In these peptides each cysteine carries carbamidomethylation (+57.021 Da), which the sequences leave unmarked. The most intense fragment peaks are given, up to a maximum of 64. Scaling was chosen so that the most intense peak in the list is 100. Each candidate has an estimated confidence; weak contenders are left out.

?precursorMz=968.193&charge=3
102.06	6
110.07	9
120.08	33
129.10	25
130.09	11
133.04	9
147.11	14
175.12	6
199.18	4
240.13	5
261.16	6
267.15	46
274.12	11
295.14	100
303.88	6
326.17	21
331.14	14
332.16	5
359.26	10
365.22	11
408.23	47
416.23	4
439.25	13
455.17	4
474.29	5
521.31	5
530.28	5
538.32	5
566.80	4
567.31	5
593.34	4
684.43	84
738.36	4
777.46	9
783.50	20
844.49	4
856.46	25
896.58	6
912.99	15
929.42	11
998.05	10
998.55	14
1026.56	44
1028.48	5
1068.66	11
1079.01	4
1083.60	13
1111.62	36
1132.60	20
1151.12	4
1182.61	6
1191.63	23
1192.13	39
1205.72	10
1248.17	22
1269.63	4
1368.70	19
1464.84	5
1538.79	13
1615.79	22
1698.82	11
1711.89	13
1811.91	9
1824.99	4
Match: FFILCGLGGIISCGTTHTALVPLDLVK
Confidence: very strong, 99%
Mods: only the fixed ones | Formula: C133H216N32O36S2 | Calculated mass: 2901.5496 Da | Protein match: Solute carrier family 25 member 3 (SLC25A3, Q00325) | Position in protein: 64-90 | Species: Homo sapiens | Residues the ladder does not order: G9-I10, S12-C13, G14-T16, T18-A19, P22-L23, L25-V26
Peak annotations: 147.11 is y1, 359.26 is y3, 474.29 is y4, 684.43 is y6, 783.50 is y7, 896.58 is y8, 1068.66 is y10, 1205.72 is y11, 1464.84 is y14, 1711.89 is y16, 856.46 is y16(2+), 1824.99 is y17, 912.99 is y17(2+), 998.05 is y19(2+), 1026.56 is y20(2+), 1111.62 is y22(2+), 1191.63 is y23(2+), 1248.17 is y24(2+), 295.14 is b2, 408.23 is b3, 521.31 is b4, 738.36 is b6, 129.10 is y1-18, 130.09 is y1-17, 1182.61 is y23-18(2+), 267.15 is a2, 261.16 is internal FI, 274.12 is internal LC, 326.17 is internal PLD, 331.14 is internal LCG, 439.25 is internal PLDL, 538.32 is internal PLDLV, 110.07 is imm(H), 120.08 is imm(F), 133.04 is imm(C(cam)), 998.55 is y19(2+)+i, 1192.13 is y23(2+)+i

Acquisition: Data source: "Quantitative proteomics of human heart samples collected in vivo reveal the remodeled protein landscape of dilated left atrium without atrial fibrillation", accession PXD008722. Sampled organism(s): Homo sapiens. Sample details: material: right atrium biopsy; clinical group: mitral valve regurgitation; fraction: 7. For digestion, trypsin was used. Acquired on Q Exactive with HCD.